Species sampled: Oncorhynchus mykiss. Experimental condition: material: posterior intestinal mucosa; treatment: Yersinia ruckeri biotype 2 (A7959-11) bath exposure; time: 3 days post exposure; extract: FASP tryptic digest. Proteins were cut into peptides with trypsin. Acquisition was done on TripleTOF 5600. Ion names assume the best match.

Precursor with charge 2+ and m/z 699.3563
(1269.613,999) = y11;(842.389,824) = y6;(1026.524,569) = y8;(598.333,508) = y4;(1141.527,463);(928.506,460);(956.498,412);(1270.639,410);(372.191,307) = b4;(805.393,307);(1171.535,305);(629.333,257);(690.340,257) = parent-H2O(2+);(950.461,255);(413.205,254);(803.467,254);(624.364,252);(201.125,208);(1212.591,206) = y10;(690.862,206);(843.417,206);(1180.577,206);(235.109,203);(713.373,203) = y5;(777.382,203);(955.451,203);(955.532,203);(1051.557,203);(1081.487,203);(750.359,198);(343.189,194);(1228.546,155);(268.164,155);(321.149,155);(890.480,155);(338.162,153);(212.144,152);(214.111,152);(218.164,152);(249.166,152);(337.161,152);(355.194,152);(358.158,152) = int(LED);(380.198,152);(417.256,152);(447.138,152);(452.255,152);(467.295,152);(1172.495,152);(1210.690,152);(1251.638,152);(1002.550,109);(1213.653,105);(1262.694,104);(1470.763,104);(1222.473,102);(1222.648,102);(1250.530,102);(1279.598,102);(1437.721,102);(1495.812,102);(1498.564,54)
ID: KGADALEDFLYR - very strong
Chemical formula: C63H96N16O20
Calculated monoisotopic mass: 1396.6987 Da
Precursor error: -0.5 ppm
Matched intensity: 29%
Bonds covered: 6 of 11
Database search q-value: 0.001
Observed mass: 1396.698 Da
Residues the ladder does not order: A3-D4, A5-L6, F9-R12